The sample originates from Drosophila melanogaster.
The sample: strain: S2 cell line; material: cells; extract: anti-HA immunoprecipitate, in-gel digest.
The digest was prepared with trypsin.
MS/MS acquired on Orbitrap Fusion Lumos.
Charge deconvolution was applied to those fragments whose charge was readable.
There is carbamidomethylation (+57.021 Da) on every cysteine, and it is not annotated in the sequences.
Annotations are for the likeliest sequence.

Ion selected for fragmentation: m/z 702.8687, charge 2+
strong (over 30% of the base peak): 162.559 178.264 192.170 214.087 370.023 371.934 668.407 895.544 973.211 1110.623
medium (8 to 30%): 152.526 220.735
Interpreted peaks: 1110.623 = y11, 668.407 = y6, 895.544 = y8
Best candidate: FM(ox)SGAVQPSVLPR
Est. probability: 90%
Competing matches: nothing close
Elemental formula: C62H101N17O18S
Mass error: -0.2 ppm
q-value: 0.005
From protein: SD07787p (Mipep, Q8T8Q1)
Organism: Drosophila melanogaster
Measured neutral mass: 1403.723 Da